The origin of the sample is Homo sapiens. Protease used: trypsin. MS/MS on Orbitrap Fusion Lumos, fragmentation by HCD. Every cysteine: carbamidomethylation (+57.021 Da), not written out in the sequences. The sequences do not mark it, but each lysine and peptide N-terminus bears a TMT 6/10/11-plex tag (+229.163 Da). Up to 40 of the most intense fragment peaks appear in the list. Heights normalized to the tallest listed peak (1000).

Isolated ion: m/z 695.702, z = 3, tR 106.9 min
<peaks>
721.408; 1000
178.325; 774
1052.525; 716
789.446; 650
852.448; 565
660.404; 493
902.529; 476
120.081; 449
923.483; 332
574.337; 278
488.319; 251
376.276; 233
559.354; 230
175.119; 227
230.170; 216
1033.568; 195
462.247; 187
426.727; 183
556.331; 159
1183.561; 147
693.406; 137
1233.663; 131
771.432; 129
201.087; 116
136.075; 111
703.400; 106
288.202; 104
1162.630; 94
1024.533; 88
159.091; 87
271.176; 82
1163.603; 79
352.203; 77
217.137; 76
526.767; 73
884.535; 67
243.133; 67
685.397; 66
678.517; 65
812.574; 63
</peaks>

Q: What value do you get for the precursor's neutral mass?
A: Applying (m/z − 1.00728) × 3 yields 2084.084 Da.

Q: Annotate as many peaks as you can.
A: 175.119 y1 +R; 288.202 y2 +L; 488.319 y4 +SI; 559.354 y5 +A; 660.404 y6 +T; 789.446 y7 +E; 902.529 y8 +L; 1033.568 y9 +M; 574.337 b4; 721.408 b5 +F; 852.448 b6 +M; 923.483 b7 +A; 1052.525 b8 +E; 1183.561 b9 +M; 271.176 y2-NH3; 771.432 y7-H2O; 556.331 b4-H2O; 703.400 b5-H2O; 1024.533 a8; 201.087 int AE; 243.133 int LE; 120.081 imm. F; 230.170 whole tag

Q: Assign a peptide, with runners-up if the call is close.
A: GVSTFMAEMLETASILR (confidence 99%)

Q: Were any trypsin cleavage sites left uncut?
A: No, none.

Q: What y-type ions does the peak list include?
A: y1, y2, y4, y5, y6, y7, y8 and y9.

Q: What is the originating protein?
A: DNA mismatch repair protein Msh2 (MSH2, P43246), residues 721 to 737.